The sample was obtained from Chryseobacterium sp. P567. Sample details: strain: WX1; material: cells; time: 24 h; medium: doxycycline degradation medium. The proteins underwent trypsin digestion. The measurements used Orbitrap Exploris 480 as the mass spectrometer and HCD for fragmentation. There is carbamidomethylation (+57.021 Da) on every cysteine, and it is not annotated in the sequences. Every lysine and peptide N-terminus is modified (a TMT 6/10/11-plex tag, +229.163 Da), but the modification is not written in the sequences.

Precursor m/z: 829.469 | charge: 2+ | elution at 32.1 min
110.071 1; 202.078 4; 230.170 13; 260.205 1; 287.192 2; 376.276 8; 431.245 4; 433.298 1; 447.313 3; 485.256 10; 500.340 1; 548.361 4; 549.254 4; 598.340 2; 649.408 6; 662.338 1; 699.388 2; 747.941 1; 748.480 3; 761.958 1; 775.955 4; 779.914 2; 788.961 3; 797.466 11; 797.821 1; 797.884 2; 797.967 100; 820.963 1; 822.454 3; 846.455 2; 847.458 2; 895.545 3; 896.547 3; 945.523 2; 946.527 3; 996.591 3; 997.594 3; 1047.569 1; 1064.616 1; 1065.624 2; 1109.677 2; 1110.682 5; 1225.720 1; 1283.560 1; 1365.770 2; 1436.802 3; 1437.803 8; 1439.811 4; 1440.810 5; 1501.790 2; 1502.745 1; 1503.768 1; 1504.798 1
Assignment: GM[Oxidation]DITFVTTAK
ID confidence: probable
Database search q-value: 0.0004
Precursor neutral mass: 1656.923 Da
Specificity: one end was not made by the enzyme
Fragment matches:
  376.276 y1
  447.313 y2
  548.361 y3
  649.408 y4
  748.480 y5
  895.545 y6
  996.591 y7
  1109.677 y8
  287.192 b1
  549.254 b3
  662.338 b4
  485.256 b3-CH4SO
  598.340 b4-CH4SO
  699.388 b5-CH4SO
  846.455 b6-CH4SO
  945.523 b7-CH4SO
  797.466 precursor-CH4SO 2+
  230.170 whole tag
  896.547 y6 isotope